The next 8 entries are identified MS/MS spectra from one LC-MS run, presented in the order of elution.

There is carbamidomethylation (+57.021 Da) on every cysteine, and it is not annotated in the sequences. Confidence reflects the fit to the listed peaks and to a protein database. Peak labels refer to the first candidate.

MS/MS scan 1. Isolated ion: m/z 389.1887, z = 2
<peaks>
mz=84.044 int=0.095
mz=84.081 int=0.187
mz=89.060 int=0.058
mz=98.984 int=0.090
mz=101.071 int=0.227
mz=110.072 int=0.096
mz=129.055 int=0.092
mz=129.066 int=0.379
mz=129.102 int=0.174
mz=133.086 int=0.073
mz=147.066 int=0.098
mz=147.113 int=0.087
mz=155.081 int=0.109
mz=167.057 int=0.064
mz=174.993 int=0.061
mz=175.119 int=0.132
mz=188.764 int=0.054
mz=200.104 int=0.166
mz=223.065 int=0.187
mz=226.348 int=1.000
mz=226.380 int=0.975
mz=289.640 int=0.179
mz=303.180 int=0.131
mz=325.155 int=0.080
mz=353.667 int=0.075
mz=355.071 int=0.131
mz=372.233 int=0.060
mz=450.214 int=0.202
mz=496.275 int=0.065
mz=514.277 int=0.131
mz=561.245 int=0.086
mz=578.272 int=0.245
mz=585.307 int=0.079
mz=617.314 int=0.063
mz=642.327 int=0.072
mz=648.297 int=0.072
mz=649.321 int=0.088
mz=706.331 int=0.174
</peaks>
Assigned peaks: 175.119 = y1; 303.180 = y2; 450.214 = y3; 578.272 = y4; 289.640 = y4++; 325.155 = y5++; 706.331 = y6; 353.667 = y6++; 129.066 = b2; 200.104 = b3; 514.277 = y4-CH4SO; 561.245 = y4-NH3; 585.307 = y5-CH4SO; 101.071 = a2; 84.044 = Imm-Q-NH3
Call: AGAQM[Oxidation]QR
Est. probability: 0.99

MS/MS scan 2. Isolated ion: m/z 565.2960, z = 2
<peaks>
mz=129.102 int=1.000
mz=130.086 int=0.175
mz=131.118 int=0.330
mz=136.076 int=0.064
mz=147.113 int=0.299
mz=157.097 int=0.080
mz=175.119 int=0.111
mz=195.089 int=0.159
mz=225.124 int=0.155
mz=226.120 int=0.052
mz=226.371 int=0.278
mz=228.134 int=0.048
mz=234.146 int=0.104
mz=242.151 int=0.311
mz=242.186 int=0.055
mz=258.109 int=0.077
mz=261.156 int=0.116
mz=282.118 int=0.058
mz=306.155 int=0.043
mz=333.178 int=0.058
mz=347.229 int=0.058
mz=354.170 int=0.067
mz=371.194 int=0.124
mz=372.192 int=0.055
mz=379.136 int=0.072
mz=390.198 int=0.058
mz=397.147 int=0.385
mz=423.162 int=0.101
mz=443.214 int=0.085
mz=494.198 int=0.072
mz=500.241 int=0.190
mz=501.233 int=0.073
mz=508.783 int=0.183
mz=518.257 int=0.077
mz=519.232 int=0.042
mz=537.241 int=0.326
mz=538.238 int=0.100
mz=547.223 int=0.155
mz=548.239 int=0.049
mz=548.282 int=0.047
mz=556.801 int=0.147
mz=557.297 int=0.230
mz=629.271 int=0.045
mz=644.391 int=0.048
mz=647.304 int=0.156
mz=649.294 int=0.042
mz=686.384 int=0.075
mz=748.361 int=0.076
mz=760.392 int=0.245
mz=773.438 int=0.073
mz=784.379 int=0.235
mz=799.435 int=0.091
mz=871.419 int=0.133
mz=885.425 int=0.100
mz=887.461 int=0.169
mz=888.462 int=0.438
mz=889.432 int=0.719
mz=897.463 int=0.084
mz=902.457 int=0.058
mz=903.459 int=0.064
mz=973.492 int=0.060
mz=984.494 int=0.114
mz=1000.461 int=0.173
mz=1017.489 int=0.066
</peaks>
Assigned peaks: 147.113 = y1; 686.384 = y8; 902.457 = y10; 973.492 = y11; 157.097 = b2; 228.134 = b3; 501.233 = b6; 130.086 = y1-NH3; 242.186 = y2-H2O; 885.425 = y10-NH3; 443.214 = y10-NH3++; 129.102 = a2; 226.120 = int PGA; 242.151 = int GAI; 903.459 = y10 isotope
Call: GVASEGSGPGAIK
Est. probability: 0.90

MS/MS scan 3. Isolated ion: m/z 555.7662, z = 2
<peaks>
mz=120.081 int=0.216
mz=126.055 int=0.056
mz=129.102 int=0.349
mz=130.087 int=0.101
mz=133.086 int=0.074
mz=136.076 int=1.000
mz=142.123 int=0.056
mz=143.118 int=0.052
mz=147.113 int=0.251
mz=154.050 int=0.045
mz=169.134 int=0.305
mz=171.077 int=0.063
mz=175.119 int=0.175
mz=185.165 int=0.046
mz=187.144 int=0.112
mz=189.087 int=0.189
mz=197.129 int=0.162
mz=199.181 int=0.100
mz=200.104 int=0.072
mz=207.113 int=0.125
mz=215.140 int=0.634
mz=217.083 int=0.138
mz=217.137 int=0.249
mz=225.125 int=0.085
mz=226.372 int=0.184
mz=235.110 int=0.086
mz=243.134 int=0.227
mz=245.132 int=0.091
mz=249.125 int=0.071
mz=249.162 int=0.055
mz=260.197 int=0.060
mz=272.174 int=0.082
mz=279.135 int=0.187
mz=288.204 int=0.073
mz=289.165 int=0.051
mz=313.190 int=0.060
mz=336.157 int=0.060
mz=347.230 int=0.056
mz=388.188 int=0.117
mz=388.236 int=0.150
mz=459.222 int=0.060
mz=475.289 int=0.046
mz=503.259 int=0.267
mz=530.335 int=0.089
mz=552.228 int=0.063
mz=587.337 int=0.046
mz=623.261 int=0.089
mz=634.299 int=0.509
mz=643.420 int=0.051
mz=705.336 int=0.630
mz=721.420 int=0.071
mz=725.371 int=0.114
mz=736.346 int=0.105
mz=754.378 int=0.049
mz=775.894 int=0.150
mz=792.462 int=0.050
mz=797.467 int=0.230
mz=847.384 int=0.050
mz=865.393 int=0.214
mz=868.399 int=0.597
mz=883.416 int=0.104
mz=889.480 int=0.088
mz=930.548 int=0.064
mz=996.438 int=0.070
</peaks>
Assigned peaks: 175.119 = y1; 289.165 = y2; 503.259 = y4; 634.299 = y5; 705.336 = y6; 868.399 = y7; 243.134 = b2; 225.125 = b2-H2O; 388.188 = b3-H2O; 459.222 = b4-H2O; 215.140 = a2; 207.113 = int YA-CO; 235.110 = int YA; 136.076 = Imm-Y
Call: ELYAMDVNR
Est. probability: 0.99
Looks chimeric with: LMELACNMK (2+, m/z 555.26): 147.113 = y1; 245.132 = b2; 552.228 = y4; 623.261 = y5; 736.346 = y6; 865.393 = y7; 996.438 = y8

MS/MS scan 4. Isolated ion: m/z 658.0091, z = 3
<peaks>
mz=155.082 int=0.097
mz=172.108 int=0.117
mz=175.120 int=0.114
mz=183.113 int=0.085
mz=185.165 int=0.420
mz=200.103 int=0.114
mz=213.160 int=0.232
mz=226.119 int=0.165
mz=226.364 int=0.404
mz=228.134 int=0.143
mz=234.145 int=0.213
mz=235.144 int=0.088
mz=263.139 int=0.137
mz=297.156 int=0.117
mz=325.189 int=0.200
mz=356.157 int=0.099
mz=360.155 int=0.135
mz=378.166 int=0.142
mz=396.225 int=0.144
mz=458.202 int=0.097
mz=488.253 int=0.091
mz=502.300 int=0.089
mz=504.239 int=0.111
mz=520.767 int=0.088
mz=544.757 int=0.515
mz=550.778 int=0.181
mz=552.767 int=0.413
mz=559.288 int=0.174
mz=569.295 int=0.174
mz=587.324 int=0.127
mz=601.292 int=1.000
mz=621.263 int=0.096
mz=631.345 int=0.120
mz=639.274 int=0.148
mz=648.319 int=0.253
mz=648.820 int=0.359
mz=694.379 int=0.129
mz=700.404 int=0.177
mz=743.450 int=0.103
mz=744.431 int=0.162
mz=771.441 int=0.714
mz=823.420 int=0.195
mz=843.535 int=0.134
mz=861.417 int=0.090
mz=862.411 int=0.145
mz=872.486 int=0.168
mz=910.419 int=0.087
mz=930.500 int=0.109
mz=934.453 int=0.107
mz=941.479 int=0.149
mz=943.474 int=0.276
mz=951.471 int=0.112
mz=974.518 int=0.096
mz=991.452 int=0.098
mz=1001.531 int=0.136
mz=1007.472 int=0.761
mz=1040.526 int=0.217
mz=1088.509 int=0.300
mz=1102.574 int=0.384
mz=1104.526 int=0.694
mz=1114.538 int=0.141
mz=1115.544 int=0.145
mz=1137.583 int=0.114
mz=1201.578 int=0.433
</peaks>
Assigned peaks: 910.419 = y7; 1007.472 = y8; 504.239 = y8++; 1104.526 = y9; 552.767 = y9++; 1201.578 = y10; 601.292 = y10++; 297.156 = b3; 396.225 = b4; 559.288 = b5; 771.441 = b7; 943.474 = y8-CH4SO; 1040.526 = y9-CH4SO; 520.767 = y9-CH4SO++; 1137.583 = y10-CH4SO; 569.295 = y10-CH4SO++; 743.450 = a7; 325.189 = int PQV; 488.253 = int PQVY; 700.404 = int PQVYVL
Call: APQVYVLPPPEEEM[Oxidation]TKK
Est. probability: 0.90

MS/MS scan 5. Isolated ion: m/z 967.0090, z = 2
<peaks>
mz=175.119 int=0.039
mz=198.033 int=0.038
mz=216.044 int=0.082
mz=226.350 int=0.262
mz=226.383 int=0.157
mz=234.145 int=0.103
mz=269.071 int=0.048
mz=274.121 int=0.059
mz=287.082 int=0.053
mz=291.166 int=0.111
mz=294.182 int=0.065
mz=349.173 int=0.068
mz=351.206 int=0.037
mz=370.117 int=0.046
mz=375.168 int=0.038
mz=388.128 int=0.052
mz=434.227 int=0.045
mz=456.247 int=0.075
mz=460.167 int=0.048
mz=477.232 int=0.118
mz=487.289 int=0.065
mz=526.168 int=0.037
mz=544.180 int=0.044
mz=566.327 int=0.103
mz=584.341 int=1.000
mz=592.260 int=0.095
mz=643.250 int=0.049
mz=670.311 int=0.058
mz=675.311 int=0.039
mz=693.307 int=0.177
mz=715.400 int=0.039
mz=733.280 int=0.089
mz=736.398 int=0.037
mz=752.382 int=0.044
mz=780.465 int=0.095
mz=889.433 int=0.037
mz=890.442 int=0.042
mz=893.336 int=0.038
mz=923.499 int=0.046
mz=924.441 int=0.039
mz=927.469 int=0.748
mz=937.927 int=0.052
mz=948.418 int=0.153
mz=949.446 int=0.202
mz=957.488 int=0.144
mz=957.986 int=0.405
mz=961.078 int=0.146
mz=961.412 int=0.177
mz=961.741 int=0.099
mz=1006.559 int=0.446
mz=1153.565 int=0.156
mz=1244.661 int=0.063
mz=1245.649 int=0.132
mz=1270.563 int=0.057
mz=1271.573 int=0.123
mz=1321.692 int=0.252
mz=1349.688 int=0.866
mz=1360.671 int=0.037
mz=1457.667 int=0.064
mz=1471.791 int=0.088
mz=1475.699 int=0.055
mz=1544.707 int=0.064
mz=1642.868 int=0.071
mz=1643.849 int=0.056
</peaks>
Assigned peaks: 234.145 = y2; 291.166 = y3; 487.289 = y5; 584.341 = y6; 780.465 = y8; 1006.559 = y10; 1471.791 = y14; 736.398 = y14++; 927.469 = b8; 1153.565 = b10; 1349.688 = b12; 1642.868 = b15; 566.327 = y6-H2O; 1321.692 = a12; 294.182 = int PVP; 351.206 = int PPVG
Call: FNSLPRPDPEPVPPVGSK
Est. probability: 0.90

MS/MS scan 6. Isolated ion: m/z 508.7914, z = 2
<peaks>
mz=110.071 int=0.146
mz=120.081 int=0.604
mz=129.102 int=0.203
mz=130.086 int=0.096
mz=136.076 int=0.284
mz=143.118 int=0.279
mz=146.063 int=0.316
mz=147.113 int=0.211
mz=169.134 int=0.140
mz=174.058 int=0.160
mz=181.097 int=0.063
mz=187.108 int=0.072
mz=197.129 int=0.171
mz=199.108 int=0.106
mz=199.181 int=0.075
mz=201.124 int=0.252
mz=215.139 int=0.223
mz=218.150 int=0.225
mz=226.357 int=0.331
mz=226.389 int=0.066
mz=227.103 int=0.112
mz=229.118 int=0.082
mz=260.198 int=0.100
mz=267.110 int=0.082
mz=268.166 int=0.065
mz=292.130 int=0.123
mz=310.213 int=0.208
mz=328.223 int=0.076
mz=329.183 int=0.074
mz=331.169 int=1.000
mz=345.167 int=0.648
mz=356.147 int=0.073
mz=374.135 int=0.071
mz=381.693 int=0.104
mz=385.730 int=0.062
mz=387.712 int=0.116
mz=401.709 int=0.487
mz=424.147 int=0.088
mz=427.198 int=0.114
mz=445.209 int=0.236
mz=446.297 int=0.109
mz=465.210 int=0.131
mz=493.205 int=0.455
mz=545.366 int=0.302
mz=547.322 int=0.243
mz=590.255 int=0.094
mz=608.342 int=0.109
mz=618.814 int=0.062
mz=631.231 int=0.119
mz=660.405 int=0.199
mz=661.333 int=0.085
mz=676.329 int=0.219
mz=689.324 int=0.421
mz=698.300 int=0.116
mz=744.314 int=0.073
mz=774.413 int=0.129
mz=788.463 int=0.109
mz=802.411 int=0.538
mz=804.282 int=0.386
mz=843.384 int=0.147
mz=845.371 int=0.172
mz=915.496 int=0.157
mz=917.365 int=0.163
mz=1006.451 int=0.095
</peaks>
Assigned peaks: 547.322 = y5; 660.405 = y6; 788.463 = y7; 229.118 = b2; 385.730 = y7-H2O++; 201.124 = a2; 329.183 = a3
Call: DLQIGTTLR
Est. probability: 0.90

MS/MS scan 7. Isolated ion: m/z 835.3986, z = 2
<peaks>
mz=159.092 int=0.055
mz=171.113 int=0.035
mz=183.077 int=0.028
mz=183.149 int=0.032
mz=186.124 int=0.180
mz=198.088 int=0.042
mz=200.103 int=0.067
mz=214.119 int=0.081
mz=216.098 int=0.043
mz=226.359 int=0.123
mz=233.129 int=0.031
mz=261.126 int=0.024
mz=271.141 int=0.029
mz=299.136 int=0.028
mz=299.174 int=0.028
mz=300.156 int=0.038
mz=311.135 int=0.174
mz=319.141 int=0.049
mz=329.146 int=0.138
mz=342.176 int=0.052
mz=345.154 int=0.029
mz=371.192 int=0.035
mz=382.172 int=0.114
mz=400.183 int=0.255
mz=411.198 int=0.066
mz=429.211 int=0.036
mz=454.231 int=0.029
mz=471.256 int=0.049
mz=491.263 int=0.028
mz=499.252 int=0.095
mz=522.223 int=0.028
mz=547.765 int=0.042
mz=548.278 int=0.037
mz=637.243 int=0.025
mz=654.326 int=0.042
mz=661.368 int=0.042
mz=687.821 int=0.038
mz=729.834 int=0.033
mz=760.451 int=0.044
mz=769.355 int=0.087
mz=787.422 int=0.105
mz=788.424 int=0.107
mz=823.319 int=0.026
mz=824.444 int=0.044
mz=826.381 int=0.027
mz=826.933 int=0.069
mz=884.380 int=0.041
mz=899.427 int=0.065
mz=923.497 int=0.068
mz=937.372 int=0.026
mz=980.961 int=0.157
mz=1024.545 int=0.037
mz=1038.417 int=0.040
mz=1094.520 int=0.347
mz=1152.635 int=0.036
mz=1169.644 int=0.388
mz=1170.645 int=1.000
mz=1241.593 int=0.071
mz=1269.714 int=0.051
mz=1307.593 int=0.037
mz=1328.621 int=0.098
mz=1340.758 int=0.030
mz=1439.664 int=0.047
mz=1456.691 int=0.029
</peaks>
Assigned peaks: 769.355 = y6; 884.380 = y7; 1094.520 = y9; 547.765 = y9++; 1241.593 = y10; 1328.621 = y11; 1456.691 = y12; 214.119 = b2; 342.176 = b3; 429.211 = b4; 1439.664 = y12-NH3; 411.198 = b4-H2O; 186.124 = a2
Call: NVQSFPLDEQMYAK
Est. probability: 0.90

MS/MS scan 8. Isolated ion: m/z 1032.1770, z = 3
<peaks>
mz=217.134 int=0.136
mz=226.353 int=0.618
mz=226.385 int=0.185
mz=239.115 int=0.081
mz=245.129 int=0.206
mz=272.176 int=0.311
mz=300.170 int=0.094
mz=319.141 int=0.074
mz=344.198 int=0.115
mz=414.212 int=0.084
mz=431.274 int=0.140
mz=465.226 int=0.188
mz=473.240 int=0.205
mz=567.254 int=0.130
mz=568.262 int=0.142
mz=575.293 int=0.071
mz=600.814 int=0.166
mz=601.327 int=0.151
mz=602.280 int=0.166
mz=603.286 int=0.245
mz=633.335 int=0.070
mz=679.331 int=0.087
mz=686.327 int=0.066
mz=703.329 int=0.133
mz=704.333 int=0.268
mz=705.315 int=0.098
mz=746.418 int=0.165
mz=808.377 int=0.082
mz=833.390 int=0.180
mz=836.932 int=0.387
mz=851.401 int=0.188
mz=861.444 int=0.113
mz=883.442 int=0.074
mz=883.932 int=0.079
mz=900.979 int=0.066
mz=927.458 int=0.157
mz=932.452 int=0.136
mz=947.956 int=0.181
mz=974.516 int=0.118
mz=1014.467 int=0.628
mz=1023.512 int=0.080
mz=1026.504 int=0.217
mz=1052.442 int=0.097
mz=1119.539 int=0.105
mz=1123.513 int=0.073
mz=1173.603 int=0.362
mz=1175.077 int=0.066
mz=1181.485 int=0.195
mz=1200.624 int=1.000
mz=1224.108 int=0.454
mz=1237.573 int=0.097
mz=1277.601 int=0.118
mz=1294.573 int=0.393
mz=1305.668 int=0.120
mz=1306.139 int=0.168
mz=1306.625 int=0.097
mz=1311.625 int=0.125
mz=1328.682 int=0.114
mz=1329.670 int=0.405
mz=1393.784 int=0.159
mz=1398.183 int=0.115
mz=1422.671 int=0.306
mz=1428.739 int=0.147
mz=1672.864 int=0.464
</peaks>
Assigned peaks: 431.274 = y3; 633.335 = y5; 746.418 = y6; 861.444 = y7; 974.516 = y8; 1200.624 = y10; 600.814 = y10++; 1329.670 = y11; 1428.739 = y12; 1672.864 = y14; 836.932 = y14++; 900.979 = y15++; 1398.183 = y24++; 932.452 = y24+++; 300.170 = b2; 414.212 = b3; 679.331 = b6; 808.377 = b7; 1052.442 = b9; 1181.485 = b10; 1294.573 = b11; 1422.671 = b12; 883.442 = b15++; 947.956 = b16++; 703.329 = b12-NH3++; 272.176 = a2; 1026.504 = parent-NH3+++; 217.134 = int PF-CO; 245.129 = int PF; 344.198 = int PFV; 473.240 = int PFVE
Call: WINAGHEEDELKPFVEPELDISDQKR
Est. probability: 0.99

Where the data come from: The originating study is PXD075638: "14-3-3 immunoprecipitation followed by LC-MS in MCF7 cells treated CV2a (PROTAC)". The sample derives from Homo sapiens. The study tests whether a molecular glue-based PROTAC (CV2a), linking a 14-3-3/ERα stabilizer to a VHL ligand, stabilizes the 14-3-3/ERα complex in cells. MCF7 cells were treated with vehicle (DMSO) or 10 µM CV2a for 6 or 24 h, and endogenous 14-3-3 was immunoprecipitated and its interactors were profiled by label-free LC-MS/MS. Cleaved with trypsin. Acquisition details: instrument Orbitrap Exploris 480, fragmentation HCD.